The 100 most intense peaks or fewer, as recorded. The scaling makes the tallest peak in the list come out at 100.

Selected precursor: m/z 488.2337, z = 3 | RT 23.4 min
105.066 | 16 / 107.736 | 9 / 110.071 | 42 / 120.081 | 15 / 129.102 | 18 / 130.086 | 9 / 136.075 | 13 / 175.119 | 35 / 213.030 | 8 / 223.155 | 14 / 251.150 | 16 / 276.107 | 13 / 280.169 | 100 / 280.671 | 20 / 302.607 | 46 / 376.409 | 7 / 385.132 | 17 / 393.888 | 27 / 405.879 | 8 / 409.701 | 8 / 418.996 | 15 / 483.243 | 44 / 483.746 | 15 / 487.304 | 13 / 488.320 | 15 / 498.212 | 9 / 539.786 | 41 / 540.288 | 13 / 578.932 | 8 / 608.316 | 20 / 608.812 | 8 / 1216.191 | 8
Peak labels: imm H = 110.07, imm F = 120.08, y1 = 175.12, internal HL-CO = 223.16, internal HL = 251.15, y4²⁺ = 280.17, y4²⁺ iso1 = 280.67, b3 = 385.13, y10³⁺ = 405.88, y8²⁺ = 483.24, y8²⁺ iso1 = 483.75, b4 = 498.21, y9²⁺ = 539.79, y9²⁺ iso1 = 540.29, y10²⁺ = 608.32, y10²⁺ iso1 = 608.81
Sequences that fit:
1. SC[Carbamidomethyl]HLFSGDLRDR: high
PTMs: carbamidomethylation on C2; Chemical formula: C60H95N21O20S; Precursor mass error: +0.7 ppm; Share of listed intensity explained: 64%; Neutral mass: 1461.679 Da

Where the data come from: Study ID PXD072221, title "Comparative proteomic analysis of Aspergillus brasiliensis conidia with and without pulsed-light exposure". The sample originates from Aspergillus brasiliensis CBS 101740. Sample conditions: strain: CBS 101740; material: conidia; treatment: untreated control; dose: 0 J/cm2. Digestion of the proteins employed trypsin. Spectra from Q Exactive HF.